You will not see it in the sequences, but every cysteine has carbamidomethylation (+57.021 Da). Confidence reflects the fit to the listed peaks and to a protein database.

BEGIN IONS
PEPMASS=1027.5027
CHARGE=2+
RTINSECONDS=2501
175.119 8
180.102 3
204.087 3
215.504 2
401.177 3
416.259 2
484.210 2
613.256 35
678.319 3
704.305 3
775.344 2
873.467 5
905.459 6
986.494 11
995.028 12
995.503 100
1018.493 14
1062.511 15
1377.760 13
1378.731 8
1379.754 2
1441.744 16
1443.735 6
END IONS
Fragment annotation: y1 175.119; y3 416.259; y13 1441.744; y16(2+) 905.459; b3 401.177; b5 613.256; y16-64(2+) 873.467; precursor-64(2+) 995.503; precursor-18(2+) 1018.493; DRPD internal 484.210
ID: EDRPDGPVLQAM[+15.9949]PSEQIR (0.90)
Modifications: oxidation on M12 | Formula: C85H140N26O31S | Explained intensity: 70% | Species: Nasonia vitripennis | Neutral mass: 2052.991 Da | Stretches of unproven order: E1-D2, P4-D5, G6-E15, Q16-I17

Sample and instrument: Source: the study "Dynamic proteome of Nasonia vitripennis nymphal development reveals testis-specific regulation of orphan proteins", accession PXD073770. Sample from Nasonia vitripennis. The proteins were cleaved with trypsin. What were the spectra measured on? Q Exactive HF.